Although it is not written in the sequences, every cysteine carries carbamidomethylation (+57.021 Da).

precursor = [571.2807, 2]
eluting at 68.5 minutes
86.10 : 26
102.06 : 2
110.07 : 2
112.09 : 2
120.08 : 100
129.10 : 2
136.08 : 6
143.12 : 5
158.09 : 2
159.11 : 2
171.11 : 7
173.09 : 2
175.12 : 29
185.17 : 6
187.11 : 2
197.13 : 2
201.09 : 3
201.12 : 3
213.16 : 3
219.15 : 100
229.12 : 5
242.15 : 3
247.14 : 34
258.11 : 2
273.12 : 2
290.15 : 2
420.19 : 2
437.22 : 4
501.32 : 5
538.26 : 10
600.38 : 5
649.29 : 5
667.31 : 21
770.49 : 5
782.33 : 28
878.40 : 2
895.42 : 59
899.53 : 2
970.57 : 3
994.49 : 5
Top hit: FVLDETFDR (prob. 99%)
Monoisotopic mass: 1140.5451 Da | Error: +1.5 ppm | Backbone bonds with an ion: 8 of 8 | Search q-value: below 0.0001 | Protein match: Ribosome-binding factor A (rbfA, A1B5T9) | Protein positions: 104-112 | Observed mass: 1140.547 Da | Order not shown by the fragments: none
Fragment matches:
  175.12 y1
  290.15 y2
  437.22 y3
  538.26 y4
  667.31 y5
  782.33 y6
  895.42 y7
  994.49 y8
  247.14 b2
  158.09 y1-NH3
  273.12 y2-NH3
  420.19 y3-NH3
  649.29 y5-H2O
  219.15 a2
  185.17 VL-CO internal
  201.12 LD-CO internal
  213.16 VL internal
  229.12 LD internal
  86.10 immonium L/I
  102.06 immonium E
  112.09 immonium R-NH3
  120.08 immonium F
Probable co-eluting peptide: VAAEGLVGVAVR [z=2] - b2 171.11, b3 242.15, y5 501.32, y6 600.38, y8 770.49, y9 899.53, y10 970.57

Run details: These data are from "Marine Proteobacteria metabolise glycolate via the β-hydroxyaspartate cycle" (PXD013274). The analysed material came from Paracoccus denitrificans PD1222. Recorded for this sample: strain: PD1222; material: cells; time: mid-exponential phase; extract: SDS lysate, tryptic peptides (SP3). The protein sample was treated with trypsin for digestion. MS used: Q Exactive.